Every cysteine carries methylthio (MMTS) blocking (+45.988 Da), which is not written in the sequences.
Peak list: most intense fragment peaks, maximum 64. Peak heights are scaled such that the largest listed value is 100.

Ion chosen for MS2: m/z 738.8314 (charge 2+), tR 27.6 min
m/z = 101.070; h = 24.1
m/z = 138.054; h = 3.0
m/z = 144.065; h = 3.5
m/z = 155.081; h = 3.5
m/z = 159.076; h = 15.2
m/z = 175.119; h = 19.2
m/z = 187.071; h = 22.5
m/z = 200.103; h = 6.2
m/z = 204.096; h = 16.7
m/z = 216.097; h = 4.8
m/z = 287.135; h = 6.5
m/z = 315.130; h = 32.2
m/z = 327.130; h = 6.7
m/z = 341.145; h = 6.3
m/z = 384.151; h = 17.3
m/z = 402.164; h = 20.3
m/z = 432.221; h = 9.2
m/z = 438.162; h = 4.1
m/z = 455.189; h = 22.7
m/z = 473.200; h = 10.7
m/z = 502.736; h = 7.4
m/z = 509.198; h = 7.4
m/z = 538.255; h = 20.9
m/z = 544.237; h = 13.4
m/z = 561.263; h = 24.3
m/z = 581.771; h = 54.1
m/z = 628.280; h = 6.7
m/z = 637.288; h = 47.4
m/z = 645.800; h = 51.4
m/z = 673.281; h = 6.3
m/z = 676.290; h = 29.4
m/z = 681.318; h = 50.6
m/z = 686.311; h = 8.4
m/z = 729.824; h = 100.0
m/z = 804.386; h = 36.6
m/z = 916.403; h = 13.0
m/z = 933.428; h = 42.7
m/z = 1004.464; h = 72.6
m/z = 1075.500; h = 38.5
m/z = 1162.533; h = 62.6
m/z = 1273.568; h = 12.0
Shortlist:
* DAQSAAEKDEQER | very high, 99%
Modified residues: none; From protein: KASH domain-containing protein (HPBE_LOCUS4197, A0A3P8AH06); Taxon: Heligmosomoides polygyrus; Neutral mass: 1475.648 Da; Stretches of unproven order: Q11-E12
Peak identities: 175.12: y1, 432.22: y3, 561.26: y4, 676.29: y5, 804.39: y6, 933.43: y7, 1004.46: y8, 502.74: y8 2+, 1075.50: y9, 538.26: y9 2+, 1162.53: y10, 581.77: y10 2+, 645.80: y11 2+, 681.32: y12 2+, 187.07: b2, 315.13: b3, 402.16: b4, 473.20: b5, 544.24: b6, 673.28: b7, 916.40: b9, 1273.57: y11-NH3, 637.29: y11-NH3 2+, 384.15: b4-H2O, 455.19: b5-H2O, 159.08: a2, 287.14: a3, 729.82: p-H2O 2+, 200.10: internal AQ, 216.10: internal QS, 101.07: imm Q

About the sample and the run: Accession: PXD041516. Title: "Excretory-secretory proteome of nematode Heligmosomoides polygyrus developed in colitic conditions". Organism: Heligmosomoides polygyrus bakeri. Recorded for this sample: material: excretory-secretory products; time: L4 stage (6 days post infection). The peptides result from digestion with trypsin. Mass spectrometer: LTQ Orbitrap Elite.